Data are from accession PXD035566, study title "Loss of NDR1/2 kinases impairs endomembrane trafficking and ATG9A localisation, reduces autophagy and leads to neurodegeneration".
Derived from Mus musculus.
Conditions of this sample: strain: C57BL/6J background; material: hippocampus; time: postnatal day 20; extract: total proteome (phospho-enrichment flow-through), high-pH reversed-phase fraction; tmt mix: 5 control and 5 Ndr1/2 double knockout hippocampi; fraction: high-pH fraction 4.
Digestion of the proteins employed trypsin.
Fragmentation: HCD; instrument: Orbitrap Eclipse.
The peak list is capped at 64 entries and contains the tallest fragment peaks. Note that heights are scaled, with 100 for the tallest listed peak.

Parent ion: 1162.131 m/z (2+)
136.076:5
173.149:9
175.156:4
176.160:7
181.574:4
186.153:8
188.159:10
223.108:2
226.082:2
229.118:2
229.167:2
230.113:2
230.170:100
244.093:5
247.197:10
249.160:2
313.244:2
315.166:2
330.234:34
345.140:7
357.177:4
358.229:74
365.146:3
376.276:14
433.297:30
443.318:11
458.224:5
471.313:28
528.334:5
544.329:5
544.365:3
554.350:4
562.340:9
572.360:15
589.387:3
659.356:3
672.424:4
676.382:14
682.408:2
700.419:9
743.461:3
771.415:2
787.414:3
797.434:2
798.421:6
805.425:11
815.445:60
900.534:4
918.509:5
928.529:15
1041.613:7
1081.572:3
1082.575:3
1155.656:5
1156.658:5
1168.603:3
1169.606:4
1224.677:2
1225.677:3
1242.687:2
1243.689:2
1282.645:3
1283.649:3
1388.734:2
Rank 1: [TMT6plex]-QLTQDLLNSYIENEGK[TMT6plex] (confidence 99%)
Modifications: a TMT 6/10/11-plex tag on the N-terminus and a TMT 6/10/11-plex tag on K16
Elemental formula: C96[13C]8H169N23[15N]2O34
Theoretical neutral mass: 2322.2473 Da
Share of listed intensity explained: 88%
Backbone bonds with an ion: 15 of 15
Protein match: Heat shock 70 kDa protein 4L (Hspa4l, P48722)
Taxon: Mus musculus
Precursor neutral mass: 2322.247 Da
Residues the ladder does not order: none
Marked peaks: 376.276 -> y1; 433.297 -> y2; 562.340 -> y3; 676.382 -> y4; 805.425 -> y5; 918.509 -> y6; 1081.572 -> y7; 1168.603 -> y8; 1282.645 -> y9; 358.229 -> b1; 471.313 -> b2; 572.360 -> b3; 700.419 -> b4; 815.445 -> b5; 928.529 -> b6; 1041.613 -> b7; 1155.656 -> b8; 1242.687 -> b9; 544.329 -> y3-H2O; 659.356 -> y4-NH3; 787.414 -> y5-H2O; 554.350 -> b3-H2O; 682.408 -> b4-H2O; 797.434 -> b5-H2O; 798.421 -> b5-NH3; 1224.677 -> b9-H2O; 1388.734 -> b10-NH3; 330.234 -> a1; 443.318 -> a2; 544.365 -> a3; 672.424 -> a4; 900.534 -> a6; 229.118 -> int DL; 230.113 -> int TQ; 244.093 -> int QD; 315.166 -> int LNS; 345.140 -> int TQD; 357.177 -> int QDL; 365.146 -> int NSY; 458.224 -> int LTQD; 136.076 -> Imm-Y; 230.170 -> tag ion; 1082.575 -> y7 isotope; 1156.658 -> b8 isotope; 1169.606 -> y8 isotope; 1225.677 -> b9-H2O isotope; 1243.689 -> b9 isotope; 1283.649 -> y9 isotope